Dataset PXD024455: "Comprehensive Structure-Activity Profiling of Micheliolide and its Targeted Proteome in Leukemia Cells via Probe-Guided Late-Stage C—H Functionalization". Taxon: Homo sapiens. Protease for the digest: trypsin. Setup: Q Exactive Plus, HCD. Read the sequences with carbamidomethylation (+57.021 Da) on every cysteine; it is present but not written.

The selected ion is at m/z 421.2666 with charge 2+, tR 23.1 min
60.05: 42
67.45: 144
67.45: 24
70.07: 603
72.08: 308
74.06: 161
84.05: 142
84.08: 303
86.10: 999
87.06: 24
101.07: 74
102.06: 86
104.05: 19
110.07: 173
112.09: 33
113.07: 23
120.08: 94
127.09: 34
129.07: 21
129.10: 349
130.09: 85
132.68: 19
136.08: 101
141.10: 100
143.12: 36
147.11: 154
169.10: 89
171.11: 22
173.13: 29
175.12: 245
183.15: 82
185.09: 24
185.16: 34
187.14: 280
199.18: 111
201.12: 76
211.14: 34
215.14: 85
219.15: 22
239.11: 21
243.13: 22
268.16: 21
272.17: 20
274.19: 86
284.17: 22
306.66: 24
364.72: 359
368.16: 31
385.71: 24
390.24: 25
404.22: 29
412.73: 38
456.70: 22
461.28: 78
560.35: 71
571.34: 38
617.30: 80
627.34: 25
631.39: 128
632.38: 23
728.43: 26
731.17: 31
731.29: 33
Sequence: LPAVASKR, confident
Mods: none | Theoretical neutral mass: 840.5181 Da | Precursor error: +0.6 ppm | Matched intensity: 55% | Backbone bonds with an ion: 6 of 7 | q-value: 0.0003 | Protein match: Phosphoribosylformylglycinamidine synthase (PFAS, O15067) | Location: 671-678 | Protein's organism: Homo sapiens | Residues whose order the peaks leave open: S6-K7
Peak assignments:
mz,ion
60.05,S immonium
70.07,P immonium
72.08,V immonium
84.08,K-17 immonium
86.10,L/I immonium
112.09,R-17 immonium
141.10,internal PA-28
143.12,internal AV-28
169.10,internal PA
171.11,internal AV
175.12,y1
183.15,a2
211.14,b2
268.16,internal PAV
364.72,y7^2
390.24,y3
461.28,y4
560.35,y5
631.39,y6